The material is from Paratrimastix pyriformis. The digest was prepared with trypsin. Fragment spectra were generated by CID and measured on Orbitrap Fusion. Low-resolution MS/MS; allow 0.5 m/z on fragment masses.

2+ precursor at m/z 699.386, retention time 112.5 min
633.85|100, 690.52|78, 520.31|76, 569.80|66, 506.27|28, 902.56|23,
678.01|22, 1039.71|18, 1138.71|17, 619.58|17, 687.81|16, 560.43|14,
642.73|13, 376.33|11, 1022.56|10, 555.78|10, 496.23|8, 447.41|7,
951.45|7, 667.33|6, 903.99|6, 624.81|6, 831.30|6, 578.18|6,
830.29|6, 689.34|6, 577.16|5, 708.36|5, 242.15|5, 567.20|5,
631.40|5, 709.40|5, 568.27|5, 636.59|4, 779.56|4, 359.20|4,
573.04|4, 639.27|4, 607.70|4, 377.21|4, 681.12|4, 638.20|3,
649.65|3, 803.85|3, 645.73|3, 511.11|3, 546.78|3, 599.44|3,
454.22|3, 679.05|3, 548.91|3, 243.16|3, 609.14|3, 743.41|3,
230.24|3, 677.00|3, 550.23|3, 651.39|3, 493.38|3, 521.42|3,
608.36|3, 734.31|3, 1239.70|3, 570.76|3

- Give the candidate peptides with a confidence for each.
  [TMT6plex]-EFLAPDHVQL
Chance of being right: 95%
Alternatives: none

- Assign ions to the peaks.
  496.23 y(4) | 708.36 y(6) | 779.56 y(7) | 506.27 b(2) | 619.58 b(3) | 902.56 b(6) | 1138.71 b(8) | 569.80 b(8)++ | 633.85 b(9)++ | 242.15 y(2)-H2O | 1022.56 y(9)-NH3 | 520.31 y(9)++ or b(7)++ | 1039.71 y(9) or b(7)

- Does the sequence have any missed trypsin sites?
  There are none.

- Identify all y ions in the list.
  y4, y6 and y7.